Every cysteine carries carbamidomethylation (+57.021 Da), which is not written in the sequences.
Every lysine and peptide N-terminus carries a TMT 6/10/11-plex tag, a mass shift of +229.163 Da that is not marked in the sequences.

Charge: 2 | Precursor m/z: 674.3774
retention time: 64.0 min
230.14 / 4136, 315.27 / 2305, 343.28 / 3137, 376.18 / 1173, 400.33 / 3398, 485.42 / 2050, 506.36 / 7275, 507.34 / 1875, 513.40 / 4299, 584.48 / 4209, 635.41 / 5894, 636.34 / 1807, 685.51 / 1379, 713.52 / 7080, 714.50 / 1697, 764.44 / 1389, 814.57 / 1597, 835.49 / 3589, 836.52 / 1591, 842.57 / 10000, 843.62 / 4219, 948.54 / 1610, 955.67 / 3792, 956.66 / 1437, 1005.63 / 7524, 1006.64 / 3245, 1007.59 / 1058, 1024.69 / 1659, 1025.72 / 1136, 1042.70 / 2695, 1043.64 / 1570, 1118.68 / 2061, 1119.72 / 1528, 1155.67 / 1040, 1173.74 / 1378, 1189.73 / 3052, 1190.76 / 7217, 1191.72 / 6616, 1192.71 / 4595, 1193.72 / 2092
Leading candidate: LGLAEELSMR 99%
PTMs: only the fixed ones | Chemical formula: C55[13C]4H103N14[15N]O18S | Intensity explained: 75% | Backbone bonds with an ion: 9 of 9 | Protein: Arginine kinase (PECAL_2P14580, A0A8J2WWC0) | Location: 114-123 | Precursor neutral mass: 1346.740 Da
Peak annotations:
mz,ion
315.27,a1
343.28,b1
376.18,y3-NH3
400.33,b2
485.42,a3
506.36,y4
507.34,y4+i
513.40,b3
584.48,b4
635.41,y5
636.34,y5+i
685.51,a5
713.52,b5
714.50,b5+i
764.44,y6
814.57,a6
835.49,y7
836.52,y7+i
842.57,b6
843.62,b6+i
948.54,y8
955.67,b7
956.66,b7+i
1005.63,y9
1006.64,y9+i
1024.69,b8-H2O
1025.72,b8-H2O+i
1042.70,b8
1043.64,b8+i
1155.67,b9-H2O
1173.74,b9

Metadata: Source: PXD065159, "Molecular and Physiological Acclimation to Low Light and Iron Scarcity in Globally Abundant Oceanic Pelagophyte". Sample: Pelagomonas calceolata. Experimental condition: strain: CCMP1756; material: cells; medium: Aquil synthetic seawater; mixed conditions: iron replete, deplete and resupply at high and low light, day and night, plus pooled reference; fraction: 10. enzyme=trypsin. These are CID spectra acquired on LTQ Orbitrap Velos. Fragments were measured at unit resolution, so match them within 0.5 m/z.